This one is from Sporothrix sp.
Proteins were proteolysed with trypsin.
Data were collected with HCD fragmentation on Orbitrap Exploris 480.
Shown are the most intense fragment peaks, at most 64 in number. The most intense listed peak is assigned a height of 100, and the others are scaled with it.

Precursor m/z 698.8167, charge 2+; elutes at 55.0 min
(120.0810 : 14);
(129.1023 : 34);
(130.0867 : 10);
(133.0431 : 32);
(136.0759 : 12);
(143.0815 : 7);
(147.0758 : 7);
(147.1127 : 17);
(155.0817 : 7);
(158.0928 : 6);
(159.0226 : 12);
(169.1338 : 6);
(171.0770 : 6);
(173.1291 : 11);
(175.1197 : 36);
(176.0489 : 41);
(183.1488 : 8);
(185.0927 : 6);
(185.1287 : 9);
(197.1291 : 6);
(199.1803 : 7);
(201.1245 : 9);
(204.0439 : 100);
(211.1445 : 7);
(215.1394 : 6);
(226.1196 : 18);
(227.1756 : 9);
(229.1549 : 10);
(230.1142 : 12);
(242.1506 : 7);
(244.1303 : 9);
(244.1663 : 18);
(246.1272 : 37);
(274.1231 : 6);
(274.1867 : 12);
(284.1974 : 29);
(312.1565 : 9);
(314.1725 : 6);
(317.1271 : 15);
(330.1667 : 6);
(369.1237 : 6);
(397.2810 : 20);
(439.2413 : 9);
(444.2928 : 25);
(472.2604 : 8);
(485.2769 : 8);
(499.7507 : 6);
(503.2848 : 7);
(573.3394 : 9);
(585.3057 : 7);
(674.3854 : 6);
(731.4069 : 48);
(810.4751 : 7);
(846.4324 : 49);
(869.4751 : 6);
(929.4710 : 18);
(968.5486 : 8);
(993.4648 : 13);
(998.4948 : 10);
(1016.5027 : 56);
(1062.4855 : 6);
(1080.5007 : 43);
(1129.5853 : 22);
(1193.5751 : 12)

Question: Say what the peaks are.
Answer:
| m/z | ion |
|---|---|
| 175.12 | y1+ +R |
| 274.19 | y2+ +V |
| 444.29 | y4+ +GL |
| 573.34 | y5+ +E |
| 674.39 | y6+ +T |
| 731.41 | y7+ +G |
| 846.43 | y8+ +D |
| 993.46 | y9+ +M(+15.99) |
| 1080.50 | y10+ +S |
| 1193.58 | y11+ +I |
| 204.04 | b1+ +(+43.01)-C(+57.02) |
| 317.13 | b2+ +I |
| 158.09 | y1-NH3+ |
| 929.47 | y9-CH4SO+ |
| 1016.50 | y10-CH4SO+ |
| 1062.49 | y10-H2O+ |
| 1129.59 | y11-CH4SO+ |
| 176.05 | a1+ |
| 173.13 | int. IS-CO |
| 201.12 | int. IS |
| 133.04 | immonium C(cam) |

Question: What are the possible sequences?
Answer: (+43.01)-C(+57.02)ISM(+15.99)DGTEGLVR (prob. 0.90)